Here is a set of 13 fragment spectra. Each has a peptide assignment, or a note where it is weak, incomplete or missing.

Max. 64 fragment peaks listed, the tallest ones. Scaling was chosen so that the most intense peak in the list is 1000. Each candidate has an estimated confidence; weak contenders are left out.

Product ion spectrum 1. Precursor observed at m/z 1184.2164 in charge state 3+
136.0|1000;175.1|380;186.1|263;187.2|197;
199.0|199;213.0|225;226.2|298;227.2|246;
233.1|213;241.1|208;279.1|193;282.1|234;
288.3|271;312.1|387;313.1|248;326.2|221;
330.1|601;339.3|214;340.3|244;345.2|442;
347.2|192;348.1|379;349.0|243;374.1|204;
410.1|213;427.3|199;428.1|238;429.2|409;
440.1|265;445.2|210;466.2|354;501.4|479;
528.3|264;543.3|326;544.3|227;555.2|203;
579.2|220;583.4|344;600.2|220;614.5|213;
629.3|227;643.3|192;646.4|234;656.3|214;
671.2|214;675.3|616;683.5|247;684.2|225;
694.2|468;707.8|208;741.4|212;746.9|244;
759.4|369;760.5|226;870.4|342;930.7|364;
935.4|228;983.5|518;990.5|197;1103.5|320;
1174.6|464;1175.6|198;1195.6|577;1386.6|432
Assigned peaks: no assignments
Best match: no peptide assigned

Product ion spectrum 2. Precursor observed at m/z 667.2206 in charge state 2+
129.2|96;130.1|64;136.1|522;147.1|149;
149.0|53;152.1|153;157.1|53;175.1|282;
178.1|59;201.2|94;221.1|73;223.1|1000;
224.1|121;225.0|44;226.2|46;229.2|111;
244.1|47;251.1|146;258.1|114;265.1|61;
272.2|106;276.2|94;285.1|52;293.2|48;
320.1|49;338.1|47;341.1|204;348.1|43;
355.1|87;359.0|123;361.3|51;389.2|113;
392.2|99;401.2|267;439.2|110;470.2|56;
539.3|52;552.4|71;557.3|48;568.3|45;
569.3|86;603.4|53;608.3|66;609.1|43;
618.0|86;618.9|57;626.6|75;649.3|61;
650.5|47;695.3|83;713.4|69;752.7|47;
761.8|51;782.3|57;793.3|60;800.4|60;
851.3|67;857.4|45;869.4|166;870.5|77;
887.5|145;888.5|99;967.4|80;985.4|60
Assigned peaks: Y immonium 136.1, y1-H2O 157.1, y1 175.1, a2 223.1, b2 251.1, b3-H2O 320.1, b3 338.1, y3 401.2, y4-H3PO4 470.2, y5-H3PO4 557.3, y4 568.3, y9-H3PO4 985.4
Best match: SYSSS(ph)SSS(ph)PER - very low, 30% / SYSS(ph)SSSS(ph)PER - very low, 25% / SYSSSS(ph)SS(ph)PER - very low, 20% / SYS(ph)SSSSS(ph)PER - very low, 10%
The site of the modification is ambiguous.

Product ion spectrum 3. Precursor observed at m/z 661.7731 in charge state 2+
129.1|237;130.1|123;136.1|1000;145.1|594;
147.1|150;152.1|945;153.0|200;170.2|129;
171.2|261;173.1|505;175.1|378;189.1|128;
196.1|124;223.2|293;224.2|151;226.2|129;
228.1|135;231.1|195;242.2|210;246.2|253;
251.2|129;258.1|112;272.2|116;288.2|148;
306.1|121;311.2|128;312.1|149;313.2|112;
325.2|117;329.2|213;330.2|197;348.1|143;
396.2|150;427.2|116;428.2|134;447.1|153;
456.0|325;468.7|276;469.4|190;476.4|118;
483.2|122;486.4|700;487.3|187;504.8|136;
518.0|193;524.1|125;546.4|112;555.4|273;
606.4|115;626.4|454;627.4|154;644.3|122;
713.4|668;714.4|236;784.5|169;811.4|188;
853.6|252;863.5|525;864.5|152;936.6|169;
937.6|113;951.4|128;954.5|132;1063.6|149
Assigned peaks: a2 145.1, b2 173.1, y1 175.1, a3 246.2, y2 288.2, y4 486.4, y4 iso1 487.3, y5-H3PO4 555.4, y6-H3PO4 626.4, y6-H3PO4 iso1 627.4, y7-H3PO4 713.4, y7-H3PO4 iso1 714.4, y8-H3PO4 784.5, y7 811.4, y9-H3PO4 951.4
Best match: TATS(ph)ASAS(ph)PTLR - moderate, 75% / TAT(ph)SASAS(ph)PTLR - very low, 15%
The site of the modification is ambiguous.

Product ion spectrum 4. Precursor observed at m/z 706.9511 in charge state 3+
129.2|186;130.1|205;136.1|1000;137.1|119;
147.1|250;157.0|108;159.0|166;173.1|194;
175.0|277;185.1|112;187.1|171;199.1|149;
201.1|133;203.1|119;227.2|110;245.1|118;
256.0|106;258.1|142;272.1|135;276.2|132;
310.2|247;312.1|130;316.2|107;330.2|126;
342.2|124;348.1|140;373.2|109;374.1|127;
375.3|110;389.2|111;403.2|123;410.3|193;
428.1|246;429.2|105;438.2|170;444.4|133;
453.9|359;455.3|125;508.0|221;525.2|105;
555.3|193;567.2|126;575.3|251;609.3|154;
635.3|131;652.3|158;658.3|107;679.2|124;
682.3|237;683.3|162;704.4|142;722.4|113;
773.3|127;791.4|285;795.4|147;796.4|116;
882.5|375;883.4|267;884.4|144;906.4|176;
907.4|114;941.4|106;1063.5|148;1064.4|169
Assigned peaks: y1-H2O 129.2, y1-NH3 130.1, Y immonium 136.1, y1 147.1, b2 159.0, y2 310.2, b4-H3PO4 342.2, y3 438.2, b5-H3PO4 455.3, a5 525.2, y4 567.2, b7-H3PO4 679.2, y5 682.3, y6 795.4, y7 882.5, y7 iso1 883.4
Best match: TGS(ph)NIS(ph)GASSDVSLDEQYK selected as M+1 - low, 60% / TGS(ph)NISGASS(ph)DVSLDEQYK selected as M+1 - very low, 10% / TGS(ph)NISGAS(ph)SDVSLDEQYK selected as M+1 - very low, 10% / T(ph)GSNIS(ph)GASSDVSLDEQYK selected as M+1 - very low, 10%
The site of the modification is ambiguous.

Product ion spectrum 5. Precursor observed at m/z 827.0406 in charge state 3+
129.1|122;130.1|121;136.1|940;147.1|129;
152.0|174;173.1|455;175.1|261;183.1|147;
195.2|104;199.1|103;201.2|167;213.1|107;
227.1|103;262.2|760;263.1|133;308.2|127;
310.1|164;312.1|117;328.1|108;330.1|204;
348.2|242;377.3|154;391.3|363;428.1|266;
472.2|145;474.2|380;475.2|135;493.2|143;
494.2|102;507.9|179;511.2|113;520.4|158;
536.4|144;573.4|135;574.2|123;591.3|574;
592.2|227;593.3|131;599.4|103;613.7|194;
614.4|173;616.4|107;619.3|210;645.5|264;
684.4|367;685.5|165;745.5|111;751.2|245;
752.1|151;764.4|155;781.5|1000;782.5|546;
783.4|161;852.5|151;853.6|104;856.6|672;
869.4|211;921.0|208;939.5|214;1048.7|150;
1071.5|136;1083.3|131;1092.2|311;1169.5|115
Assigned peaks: y1 175.1, b2-NH3 227.1, y2 262.2, y3 377.3, y7(2+) 391.3, b9-H3PO4(2+) 472.2, y4 474.2, y4 iso1 475.2, b10-H3PO4(2+) 507.9, b11-H3PO4(2+) 536.4, y12(2+) 599.4, y6 or y14(2+) 684.4, y7-NH3 764.4, y7 781.5, y7 iso1 782.5, y8 852.5, y8 iso1 853.6, y9 939.5, b11-H3PO4 1071.5, b11 1169.5
Best match: SRSPT(ph)PPS(ph)AAGLGSNSAPPIPDSR - very low, 35% / SRS(ph)PT(ph)PPSAAGLGSNSAPPIPDSR - very low, 30% / SRS(ph)PTPPS(ph)AAGLGSNSAPPIPDSR - very low, 20% / S(ph)RS(ph)PTPPSAAGLGSNSAPPIPDSR - very low, 5%
The site of the modification is ambiguous.

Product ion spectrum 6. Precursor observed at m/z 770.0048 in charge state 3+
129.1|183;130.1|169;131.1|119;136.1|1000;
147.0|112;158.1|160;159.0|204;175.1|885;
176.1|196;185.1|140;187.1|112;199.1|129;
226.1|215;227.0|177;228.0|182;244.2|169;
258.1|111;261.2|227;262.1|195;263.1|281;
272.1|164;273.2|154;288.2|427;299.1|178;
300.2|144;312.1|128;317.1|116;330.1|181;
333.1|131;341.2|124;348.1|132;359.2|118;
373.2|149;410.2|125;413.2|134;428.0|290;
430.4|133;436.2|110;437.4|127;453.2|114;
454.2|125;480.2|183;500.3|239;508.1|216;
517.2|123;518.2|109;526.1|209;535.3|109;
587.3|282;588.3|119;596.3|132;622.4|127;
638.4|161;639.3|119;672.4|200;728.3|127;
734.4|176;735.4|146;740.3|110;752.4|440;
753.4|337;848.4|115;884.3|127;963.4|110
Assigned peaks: no assignments
Best match: unassigned

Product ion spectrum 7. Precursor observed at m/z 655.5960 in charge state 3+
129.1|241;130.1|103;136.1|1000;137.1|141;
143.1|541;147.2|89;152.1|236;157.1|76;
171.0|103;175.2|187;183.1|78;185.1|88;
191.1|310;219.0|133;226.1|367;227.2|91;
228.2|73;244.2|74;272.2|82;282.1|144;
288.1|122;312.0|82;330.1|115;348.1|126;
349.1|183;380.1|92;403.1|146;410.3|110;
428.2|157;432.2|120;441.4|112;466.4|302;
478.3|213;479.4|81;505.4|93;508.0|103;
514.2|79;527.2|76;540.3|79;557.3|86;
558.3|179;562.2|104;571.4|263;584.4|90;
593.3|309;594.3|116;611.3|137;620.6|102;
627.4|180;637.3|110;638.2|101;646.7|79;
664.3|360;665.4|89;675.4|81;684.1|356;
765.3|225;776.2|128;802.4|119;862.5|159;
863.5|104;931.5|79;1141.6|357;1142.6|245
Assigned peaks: y1-H2O 157.1, y1 175.2, a2 191.1, b2 219.0, y2-H2O 244.2, b3-H3PO4 288.1, y3 349.1, y9-H3PO4(2+) 466.4, y4 478.3, y4 iso1 479.4, y14(3+) 527.2, y5 593.3, y5 iso1 594.3, y11-H2O(2+) 611.3, y11(2+) 620.6, y6 664.3, y6 iso1 665.4, y12-H2O(2+) 675.4, y13-H3PO4(2+) or y12(2+) 684.1, y7 765.3, y8 862.5, y8 iso1 863.5, y9-H3PO4 931.5, y11-H3PO4 1141.6
Best match: SMS(ph)DPKPLS(ph)PTADESSR - high, 90% / S(ph)MSDPKPLS(ph)PTADESSR - very low, 5%
The site of the modification is ambiguous.

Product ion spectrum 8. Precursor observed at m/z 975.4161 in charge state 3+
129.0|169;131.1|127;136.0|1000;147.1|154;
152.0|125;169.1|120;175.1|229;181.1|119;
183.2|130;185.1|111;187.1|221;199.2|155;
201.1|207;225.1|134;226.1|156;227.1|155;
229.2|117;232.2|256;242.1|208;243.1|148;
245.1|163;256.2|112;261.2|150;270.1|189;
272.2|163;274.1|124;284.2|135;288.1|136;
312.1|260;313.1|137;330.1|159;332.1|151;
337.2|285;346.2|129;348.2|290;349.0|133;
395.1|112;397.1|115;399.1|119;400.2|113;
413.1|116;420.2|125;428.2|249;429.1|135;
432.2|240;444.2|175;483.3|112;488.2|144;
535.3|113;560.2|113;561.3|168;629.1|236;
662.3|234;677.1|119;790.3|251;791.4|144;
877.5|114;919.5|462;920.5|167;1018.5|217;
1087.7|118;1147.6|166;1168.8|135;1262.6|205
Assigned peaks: y1 175.1, y3(2+) 181.1, y2 232.2, b2 242.1, b3-NH3 312.1, y4 432.2, b4 444.2, y5 561.3, y6 662.3, y7 790.3, y7 iso1 791.4, y8 919.5, y8 iso1 920.5, y9 1018.5, y10 1147.6, y11 1262.6
Best match: LQSDSSSSTQVFES(ph)VDEVEQTEAEGR - very low, 20% / LQSDSSS(ph)STQVFESVDEVEQTEAEGR - very low, 15% / LQSDSS(ph)SSTQVFESVDEVEQTEAEGR - very low, 15% / LQSDS(ph)SSSTQVFESVDEVEQTEAEGR - very low, 15%
The site of the modification is ambiguous.

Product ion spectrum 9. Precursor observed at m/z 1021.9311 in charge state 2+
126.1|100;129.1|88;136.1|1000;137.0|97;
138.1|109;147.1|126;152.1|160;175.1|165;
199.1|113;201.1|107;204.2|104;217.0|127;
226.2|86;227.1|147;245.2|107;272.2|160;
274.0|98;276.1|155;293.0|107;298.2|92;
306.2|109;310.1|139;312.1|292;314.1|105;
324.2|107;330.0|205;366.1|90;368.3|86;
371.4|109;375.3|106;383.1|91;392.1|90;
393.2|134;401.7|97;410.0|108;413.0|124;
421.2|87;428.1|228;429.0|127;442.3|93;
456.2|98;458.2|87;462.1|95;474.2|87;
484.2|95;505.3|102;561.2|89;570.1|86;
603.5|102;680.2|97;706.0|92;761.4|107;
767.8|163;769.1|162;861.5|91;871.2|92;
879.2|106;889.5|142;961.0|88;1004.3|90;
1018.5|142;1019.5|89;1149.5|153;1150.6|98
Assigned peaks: a2 147.1, y1 or b2 175.1, y2 276.1, y3 375.3, b4 429.0, y4 474.2, y5 561.2, y7 761.4, y8 889.5, y9 1018.5, y9 iso1 1019.5, y10 1149.5, y10 iso1 1150.6
Best match: SSSS(ph)QGS(ph)LMEQISSVVTR - very low, 15% / SS(ph)SSQGS(ph)LMEQISSVVTR - very low, 10% / S(ph)SSS(ph)QGSLMEQISSVVTR - very low, 10% / S(ph)SSSQGS(ph)LMEQISSVVTR - very low, 10%
The site of the modification is ambiguous.

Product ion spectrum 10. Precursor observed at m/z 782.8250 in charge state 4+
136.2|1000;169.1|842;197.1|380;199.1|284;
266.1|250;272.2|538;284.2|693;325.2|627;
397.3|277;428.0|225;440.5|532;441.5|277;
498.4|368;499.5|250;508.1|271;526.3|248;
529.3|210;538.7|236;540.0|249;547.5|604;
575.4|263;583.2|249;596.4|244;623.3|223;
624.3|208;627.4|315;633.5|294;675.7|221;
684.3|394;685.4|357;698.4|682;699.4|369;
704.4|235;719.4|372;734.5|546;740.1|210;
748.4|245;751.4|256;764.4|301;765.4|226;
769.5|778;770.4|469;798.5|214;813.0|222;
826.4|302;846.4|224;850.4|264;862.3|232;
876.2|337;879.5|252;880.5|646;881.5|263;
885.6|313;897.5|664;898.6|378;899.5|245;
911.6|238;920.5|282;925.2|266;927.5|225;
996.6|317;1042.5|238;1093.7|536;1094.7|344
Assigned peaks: Y immonium 136.2, b2 199.1, y2-H2O 266.1, y2 284.2, y3 397.3, y4 498.4, y10(2+) 547.5, a6 623.3, y5 627.4, y6 698.4, y6 iso1 699.4, y14(2+) 719.4, y7-H2O 751.4, b7 764.4, y7 769.5, y7 iso1 770.4, b14(2+) 846.4, y8-H2O 879.5, y8 897.5, y8 iso1 898.6, b8 927.5, y9 996.6, b9 1042.5, y10 1093.7, y10 iso1 1094.7
Best match: TPEEHGLYDGS(ph)T(ph)DEESGAPVQAAETLHK - low, 45% / TPEEHGLYDGS(ph)TDEES(ph)GAPVQAAETLHK - very low, 20% / TPEEHGLYDGST(ph)DEES(ph)GAPVQAAETLHK - very low, 20%
The site of the modification is ambiguous.

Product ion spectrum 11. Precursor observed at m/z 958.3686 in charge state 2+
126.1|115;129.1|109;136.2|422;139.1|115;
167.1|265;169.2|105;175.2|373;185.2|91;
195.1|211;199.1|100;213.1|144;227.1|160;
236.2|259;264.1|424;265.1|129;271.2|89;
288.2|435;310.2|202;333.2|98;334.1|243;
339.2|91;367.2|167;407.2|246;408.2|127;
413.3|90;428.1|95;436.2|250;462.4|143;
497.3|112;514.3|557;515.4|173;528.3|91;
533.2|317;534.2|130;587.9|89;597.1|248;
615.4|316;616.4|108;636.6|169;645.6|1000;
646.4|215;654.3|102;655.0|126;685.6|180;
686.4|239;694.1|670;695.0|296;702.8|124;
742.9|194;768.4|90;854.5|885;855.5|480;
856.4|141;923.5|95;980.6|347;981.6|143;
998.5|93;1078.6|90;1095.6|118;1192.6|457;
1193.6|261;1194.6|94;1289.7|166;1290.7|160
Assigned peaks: b2-H3PO4 167.1, y1 175.2, b2 265.1, y2-NH3 271.2, y2 288.2, b3-H3PO4 334.1, y9-H3PO4(2+) 462.4, y4-NH3 497.3, y4 514.3, y4 iso1 515.4, b5-H3PO4 528.3, y5 615.4, y5 iso1 616.4, y13-H3PO4(2+) or y12(2+) 645.6, y6 686.4, y14-H3PO4(2+) or y13(2+) 694.1, y14(2+) 742.9, y8 854.5, y8 iso1 855.5, y9-H3PO4 923.5, y10-H3PO4 980.6, y10-H3PO4 iso1 981.6, y10 1078.6, y11-H3PO4 1095.6, y12-H3PO4 1192.6, y13-H3PO4 1289.7
Best match: S(ph)PS(ph)PPPDGS(ph)PAATPEIR - very high, 99%

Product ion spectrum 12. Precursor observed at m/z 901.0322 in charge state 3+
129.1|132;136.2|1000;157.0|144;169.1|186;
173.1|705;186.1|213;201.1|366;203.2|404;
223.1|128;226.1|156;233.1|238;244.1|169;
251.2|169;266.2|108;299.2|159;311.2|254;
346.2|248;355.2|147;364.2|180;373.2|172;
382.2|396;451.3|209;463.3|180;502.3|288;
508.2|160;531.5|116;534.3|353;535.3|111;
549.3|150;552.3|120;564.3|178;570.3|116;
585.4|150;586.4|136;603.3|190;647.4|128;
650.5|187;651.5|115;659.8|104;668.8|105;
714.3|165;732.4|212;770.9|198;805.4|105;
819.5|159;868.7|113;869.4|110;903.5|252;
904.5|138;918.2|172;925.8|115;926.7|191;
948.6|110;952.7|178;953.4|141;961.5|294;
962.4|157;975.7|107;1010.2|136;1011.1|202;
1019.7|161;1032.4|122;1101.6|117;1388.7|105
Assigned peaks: Y immonium 136.2, y2 203.2, b2-H2O 226.1, b2 244.1, b3-H2O 355.2, b3 373.2, b4 502.3, b5 603.3, b6-H2O 714.3, b6 732.4, precursor-H3PO4(3+) 868.7, b8 903.5, b8 iso1 904.5, b16(2+) or b17-H3PO4(2+) 926.7, b19-H3PO4(2+) 1019.7, b9 1032.4, b10-H2O 1101.6
Best match: DKEETEGNESS(ph)EATS(ph)PVNAIYSLA - very low, 30% / DKEETEGNES(ph)SEATS(ph)PVNAIYSLA - very low, 30% / DKEETEGNESSEAT(ph)S(ph)PVNAIYSLA - very low, 20% / DKEETEGNESSEATS(ph)PVNAIYS(ph)LA - very low, 5%
The site of the modification is ambiguous.

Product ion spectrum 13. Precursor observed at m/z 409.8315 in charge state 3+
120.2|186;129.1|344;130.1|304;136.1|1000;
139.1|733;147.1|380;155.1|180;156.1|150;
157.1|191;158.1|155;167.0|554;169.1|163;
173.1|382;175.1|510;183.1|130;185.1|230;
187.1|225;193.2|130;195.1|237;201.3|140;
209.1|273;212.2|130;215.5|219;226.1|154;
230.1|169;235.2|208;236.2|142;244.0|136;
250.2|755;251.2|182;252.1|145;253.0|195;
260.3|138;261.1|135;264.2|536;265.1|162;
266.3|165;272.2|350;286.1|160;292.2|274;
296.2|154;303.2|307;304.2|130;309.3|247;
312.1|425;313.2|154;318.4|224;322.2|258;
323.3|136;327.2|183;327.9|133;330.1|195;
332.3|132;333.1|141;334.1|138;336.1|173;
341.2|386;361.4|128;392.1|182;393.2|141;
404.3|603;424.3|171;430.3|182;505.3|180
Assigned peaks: b2-H3PO4 167.0, y1 175.1, b3-H3PO4 264.2, y2 303.2, y3 404.3, y4 505.3
Best match: S(ph)PPPS(ph)PTTQR - high, 85% / S(ph)PPPSPT(ph)TQR - very low, 5%
The site of the modification is ambiguous.

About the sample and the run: Derived from Mus musculus. Instrument | Orbitrap Fusion Lumos. Fragment masses are of low resolution, good to about 0.5 m/z.